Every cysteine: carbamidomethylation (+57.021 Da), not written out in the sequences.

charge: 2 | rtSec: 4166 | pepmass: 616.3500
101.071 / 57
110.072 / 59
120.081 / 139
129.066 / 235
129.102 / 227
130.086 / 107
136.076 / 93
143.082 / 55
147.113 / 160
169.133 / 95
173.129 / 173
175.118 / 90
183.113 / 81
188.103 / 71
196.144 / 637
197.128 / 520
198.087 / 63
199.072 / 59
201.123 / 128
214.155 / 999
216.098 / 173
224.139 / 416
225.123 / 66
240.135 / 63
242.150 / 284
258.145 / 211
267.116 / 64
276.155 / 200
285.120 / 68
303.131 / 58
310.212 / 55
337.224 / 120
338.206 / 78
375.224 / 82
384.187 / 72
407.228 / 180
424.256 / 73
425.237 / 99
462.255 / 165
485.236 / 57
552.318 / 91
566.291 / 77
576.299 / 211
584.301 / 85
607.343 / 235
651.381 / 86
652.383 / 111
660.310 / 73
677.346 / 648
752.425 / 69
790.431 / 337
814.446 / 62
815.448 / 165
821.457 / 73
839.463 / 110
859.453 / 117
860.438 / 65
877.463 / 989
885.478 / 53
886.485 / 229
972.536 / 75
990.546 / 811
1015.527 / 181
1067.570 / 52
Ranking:
- QIISLTNSVEK: very strong
Modified residues: none; Chemical formula: C53H94N14O19; Precursor mass error: +2.8 ppm; Matched intensity: 68%; Bonds covered: 10 of 10; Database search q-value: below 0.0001; Protein match: Glutamate-1-semialdehyde 2,1-aminomutase (hemL, A0AAI8MPN9); Position in protein: 100-110; Species: Helicobacter cinaedi
Fragment matches: 214.155 -> a2, 877.463 -> y8, 990.546 -> y9, 677.346 -> y6, 224.139 -> b2-H2O, 790.431 -> y7, 242.150 -> b2, 607.343 -> p-H2O²⁺, 129.102 -> y1-H2O, 258.145 -> y2-H2O, 576.299 -> y5, 276.155 -> y2, 216.098 -> internal-TN, 173.129 -> internal-IS-CO, 462.255 -> y4, 147.113 -> y1, 201.123 -> internal-IS, 337.224 -> b3-H2O, 859.453 -> y8-H2O, 839.463 -> b8-H2O, 130.086 -> y1-NH3, 425.237 -> b4-NH3, 552.318 -> y10²⁺, 375.224 -> y3, 183.113 -> internal-IS-H2O, 338.206 -> b3-NH3, 972.536 -> y9-H2O, 424.256 -> b4-H2O, 188.103 -> internal-TN-CO, 752.425 -> b7-H2O, 285.120 -> internal-TNS-H2O, 225.123 -> b2-NH3, 860.438 -> y8-NH3, 198.087 -> internal-TN-H2O, 303.131 -> internal-TNS, 101.071 -> a1, 1067.570 -> b10-H2O

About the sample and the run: Origin (species): Helicobacter cinaedi CCUG 18818 = ATCC BAA-847. Recorded for this sample: strain: ATCC BAA-847. Digestion protease: trypsin. Acquisition instrument: Q Exactive HF.